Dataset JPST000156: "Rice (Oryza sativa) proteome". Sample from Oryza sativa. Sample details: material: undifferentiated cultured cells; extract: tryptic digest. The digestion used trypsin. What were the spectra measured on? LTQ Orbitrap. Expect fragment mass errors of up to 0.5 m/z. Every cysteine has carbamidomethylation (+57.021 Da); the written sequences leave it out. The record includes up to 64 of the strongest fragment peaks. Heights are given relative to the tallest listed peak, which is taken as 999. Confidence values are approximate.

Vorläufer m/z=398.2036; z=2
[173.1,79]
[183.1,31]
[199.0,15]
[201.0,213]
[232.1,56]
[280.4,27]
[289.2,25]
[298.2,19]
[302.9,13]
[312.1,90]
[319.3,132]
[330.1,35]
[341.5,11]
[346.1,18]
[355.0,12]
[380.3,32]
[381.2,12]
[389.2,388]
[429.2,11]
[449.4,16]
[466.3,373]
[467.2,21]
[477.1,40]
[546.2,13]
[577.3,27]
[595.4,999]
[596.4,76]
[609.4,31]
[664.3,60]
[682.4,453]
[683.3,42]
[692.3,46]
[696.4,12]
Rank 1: ISEFSGR (prob. 0.99)
Modifications: none; Order taken from the database: G6-R7
Fragment ions: y5 (595.4), y6 (682.4), precursor-H2O++ (389.2), y4 (466.3), b2 (201.0), y3 (319.3), b3-H2O (312.1), a2 (173.1), y5 13C (596.4), y6-H2O (664.3), y2 (232.1), y6 13C (683.3), b4 (477.1), b3 (330.1), b2-H2O (183.1), y5-H2O (577.3), y4 13C (467.2)